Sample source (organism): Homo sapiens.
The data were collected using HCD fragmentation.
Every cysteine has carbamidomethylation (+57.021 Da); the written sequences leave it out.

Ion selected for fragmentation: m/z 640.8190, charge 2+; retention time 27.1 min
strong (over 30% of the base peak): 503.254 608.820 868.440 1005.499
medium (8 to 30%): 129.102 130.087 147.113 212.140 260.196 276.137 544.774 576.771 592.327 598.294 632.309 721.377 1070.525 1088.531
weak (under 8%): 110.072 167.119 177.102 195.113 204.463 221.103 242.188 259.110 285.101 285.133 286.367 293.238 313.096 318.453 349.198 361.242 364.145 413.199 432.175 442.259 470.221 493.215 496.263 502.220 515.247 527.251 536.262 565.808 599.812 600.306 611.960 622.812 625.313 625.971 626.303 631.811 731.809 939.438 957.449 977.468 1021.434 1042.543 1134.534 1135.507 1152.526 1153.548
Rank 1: KM[Oxidation]HFESGSTLK
Estimated confidence: 0.99
Mods: oxidation on M2
Monoisotopic mass: 1279.6231 Da
Intensity explained: 84%
Organism: Homo sapiens
Measured neutral mass: 1279.623 Da
Ions assigned:
- 147.113: y1
- 260.196: y2
- 361.242: y3
- 592.327: y6
- 721.377: y7
- 868.440: y8
- 1005.499: y9
- 503.254: y9++
- 1152.526: y10
- 576.771: y10++
- 276.137: b2
- 413.199: b3
- 1021.434: b9
- 1134.534: b10
- 129.102: y1-H2O
- 130.087: y1-NH3
- 242.188: y2-H2O
- 1088.531: y10-CH4SO
- 1135.507: y10-NH3
- 544.774: y10-CH4SO++
- 212.140: b2-CH4SO
- 259.110: b2-NH3
- 349.198: b3-CH4SO
- 496.263: b4-CH4SO
- 625.313: b5-CH4SO
- 502.220: b9-H2O++
- 1070.525: b10-CH4SO
- 608.820: precursor-CH4SO++
- 631.811: precursor-H2O++
- 632.309: precursor-NH3++
- 285.101: int. M[Oxidation]H
- 285.133: int. HF
- 110.072: imm(H)